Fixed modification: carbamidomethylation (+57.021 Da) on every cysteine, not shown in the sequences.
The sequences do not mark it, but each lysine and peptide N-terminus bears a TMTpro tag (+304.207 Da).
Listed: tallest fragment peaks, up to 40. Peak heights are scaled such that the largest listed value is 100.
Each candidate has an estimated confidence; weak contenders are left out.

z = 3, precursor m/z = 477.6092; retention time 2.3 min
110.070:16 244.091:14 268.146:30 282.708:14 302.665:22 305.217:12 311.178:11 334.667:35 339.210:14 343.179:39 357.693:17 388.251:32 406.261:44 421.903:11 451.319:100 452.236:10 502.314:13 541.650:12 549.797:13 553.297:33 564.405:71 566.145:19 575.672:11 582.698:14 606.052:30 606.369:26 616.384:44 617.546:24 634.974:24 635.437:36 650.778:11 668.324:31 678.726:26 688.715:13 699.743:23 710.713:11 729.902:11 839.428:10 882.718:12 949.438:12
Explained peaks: 451.319 [y1], 564.405 [y2], 282.708 [y2++], 635.437 [y3], 406.261 [b1], 553.297 [b2], 668.324 [b3], 305.217 [tag ion]
Plausible peptides:
  TM[Oxidation]DQALK (prob. 0.99)
PTMs: oxidation on M2
Precursor mass error: -2.7 ppm
Intensity explained: 36%
Bond coverage: 6 of 6
Measured neutral mass: 1429.806 Da

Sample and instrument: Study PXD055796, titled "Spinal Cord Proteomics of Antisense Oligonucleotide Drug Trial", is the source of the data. The biological material was derived from Homo sapiens. Conditions of this sample: run type: fraction series; material: spinal cord tissue; extract: high-pH reversed-phase peptide fraction; fraction: 86. Digestion protease: trypsin. Precursors were fragmented using HCD; instrument: Orbitrap Astral.